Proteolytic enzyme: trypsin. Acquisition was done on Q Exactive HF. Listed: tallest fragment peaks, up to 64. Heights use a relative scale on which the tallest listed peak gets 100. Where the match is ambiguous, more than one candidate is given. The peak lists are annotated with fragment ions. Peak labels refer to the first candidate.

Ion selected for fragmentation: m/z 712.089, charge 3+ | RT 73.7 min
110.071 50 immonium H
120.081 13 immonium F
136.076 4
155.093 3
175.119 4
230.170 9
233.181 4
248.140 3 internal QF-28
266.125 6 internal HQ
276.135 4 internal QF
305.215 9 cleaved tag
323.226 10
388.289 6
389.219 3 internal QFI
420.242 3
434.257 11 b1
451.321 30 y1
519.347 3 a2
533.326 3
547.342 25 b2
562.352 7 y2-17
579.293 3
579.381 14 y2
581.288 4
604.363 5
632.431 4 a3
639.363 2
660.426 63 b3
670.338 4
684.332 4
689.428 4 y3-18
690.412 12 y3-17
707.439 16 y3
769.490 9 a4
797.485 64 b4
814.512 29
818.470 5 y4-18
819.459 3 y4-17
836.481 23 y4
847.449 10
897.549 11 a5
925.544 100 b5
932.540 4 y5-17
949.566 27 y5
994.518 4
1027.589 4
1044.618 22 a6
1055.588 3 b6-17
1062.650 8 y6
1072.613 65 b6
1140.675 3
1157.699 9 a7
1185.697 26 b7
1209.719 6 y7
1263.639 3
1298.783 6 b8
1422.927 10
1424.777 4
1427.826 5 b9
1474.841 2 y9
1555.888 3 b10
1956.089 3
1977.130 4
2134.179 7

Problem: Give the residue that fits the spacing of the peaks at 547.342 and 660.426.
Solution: The distance between the peaks is 113.084, which fits the residue mass of leucine or isoleucine (L/I), 113.084.

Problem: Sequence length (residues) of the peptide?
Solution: 12 residues in total.

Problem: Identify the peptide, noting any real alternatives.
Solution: {"[TMTpro]-EIIHQFILEQQK[TMTpro]": 0.99}

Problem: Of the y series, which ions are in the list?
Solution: y1, y2, y3, y4, y5, y6, y7 and y9.